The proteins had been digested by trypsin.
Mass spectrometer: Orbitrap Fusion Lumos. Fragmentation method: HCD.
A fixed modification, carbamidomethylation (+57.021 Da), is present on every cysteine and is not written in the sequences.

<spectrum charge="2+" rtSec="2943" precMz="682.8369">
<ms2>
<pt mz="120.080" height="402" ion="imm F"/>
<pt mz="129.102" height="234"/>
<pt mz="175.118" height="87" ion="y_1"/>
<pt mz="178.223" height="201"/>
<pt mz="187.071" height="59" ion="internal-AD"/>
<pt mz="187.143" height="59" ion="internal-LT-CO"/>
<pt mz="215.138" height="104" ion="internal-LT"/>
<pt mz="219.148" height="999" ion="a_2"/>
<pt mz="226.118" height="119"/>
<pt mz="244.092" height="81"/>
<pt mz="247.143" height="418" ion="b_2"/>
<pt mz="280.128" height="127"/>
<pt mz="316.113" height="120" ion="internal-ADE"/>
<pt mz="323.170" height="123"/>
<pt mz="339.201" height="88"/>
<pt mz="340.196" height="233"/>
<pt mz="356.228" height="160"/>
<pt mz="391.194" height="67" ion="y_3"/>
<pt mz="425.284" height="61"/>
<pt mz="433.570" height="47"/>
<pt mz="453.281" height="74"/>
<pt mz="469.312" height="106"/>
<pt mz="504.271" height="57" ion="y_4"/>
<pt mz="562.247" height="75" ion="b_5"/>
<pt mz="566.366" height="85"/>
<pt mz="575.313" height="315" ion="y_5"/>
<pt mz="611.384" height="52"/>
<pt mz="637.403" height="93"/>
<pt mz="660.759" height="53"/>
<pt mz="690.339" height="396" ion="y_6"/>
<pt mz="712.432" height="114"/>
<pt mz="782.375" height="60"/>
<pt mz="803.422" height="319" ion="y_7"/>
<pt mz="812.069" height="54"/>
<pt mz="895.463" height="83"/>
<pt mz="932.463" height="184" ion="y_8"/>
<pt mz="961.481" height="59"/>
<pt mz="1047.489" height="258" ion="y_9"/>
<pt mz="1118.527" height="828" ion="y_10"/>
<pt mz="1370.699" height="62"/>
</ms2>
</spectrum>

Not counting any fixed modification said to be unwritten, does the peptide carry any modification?
No modification to report.

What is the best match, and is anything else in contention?
FVADEIDALTDR
Confidence in the match: 0.99

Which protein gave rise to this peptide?
ATP-dependent DNA helicase (pcrA, A0R3N3), residues 356 to 367.

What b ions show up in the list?
b2 and b5.

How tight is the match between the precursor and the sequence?
From the calculated m/z, 682.8383, an error of -2.0 ppm follows.